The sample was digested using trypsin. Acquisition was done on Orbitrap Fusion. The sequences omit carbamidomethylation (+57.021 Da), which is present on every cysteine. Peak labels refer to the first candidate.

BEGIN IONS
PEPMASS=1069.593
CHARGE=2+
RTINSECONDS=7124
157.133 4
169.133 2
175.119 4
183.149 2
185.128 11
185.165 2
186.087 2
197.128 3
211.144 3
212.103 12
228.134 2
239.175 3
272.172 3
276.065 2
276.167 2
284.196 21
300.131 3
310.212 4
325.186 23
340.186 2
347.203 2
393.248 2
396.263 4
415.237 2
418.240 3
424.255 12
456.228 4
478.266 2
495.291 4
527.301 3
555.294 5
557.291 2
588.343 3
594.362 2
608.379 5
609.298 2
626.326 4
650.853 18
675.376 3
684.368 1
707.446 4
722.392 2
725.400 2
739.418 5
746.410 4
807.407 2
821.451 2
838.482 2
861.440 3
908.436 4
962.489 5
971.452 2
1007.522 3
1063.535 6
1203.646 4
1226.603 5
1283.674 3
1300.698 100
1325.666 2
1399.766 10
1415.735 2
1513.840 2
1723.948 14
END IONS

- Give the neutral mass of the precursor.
  From (m/z − 1.00728) × 2 we get 2137.171 Da.

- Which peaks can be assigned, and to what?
  1300.698 y13 | 325.186 internal PNL | 284.196 b3 | 650.853 y13^2+ | 1723.948 y17 | 424.255 internal PNLV | 212.103 internal PN | 185.128 b2 | 1399.766 y14 | 739.418 b7 | 626.326 b6 | 1203.646 y12 | 175.119 y1 | 456.228 internal MPNL | 157.133 a2 | 310.212 internal LVP | 1007.522 y10 | 197.128 internal VP | 1283.674 y13-NH3 | 838.482 b8 | 821.451 b8-NH3 | 807.407 y8 | 393.248 internal VPPV | 169.133 internal VP-CO | 722.392 b7-NH3 | 415.237 b4 | 609.298 b6-NH3 | 228.134 internal NL

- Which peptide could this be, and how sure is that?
    AIVMPNLVPPVVTGAQAAAYR 99%
Likely interfering peptide: ANNISYEPVPIETNAEAQQQYLAGACDVYTTDASGLAATR [z=4] - 186.087 b2 | 276.167 y2 | 300.131 b3 | 347.203 y3 | 418.240 y4 | 588.343 y6 | 675.376 y7 | 746.410 y8 | 861.440 y9 | 962.489 y10 | 1063.535 y11 | 1226.603 y12 | 1325.666 y13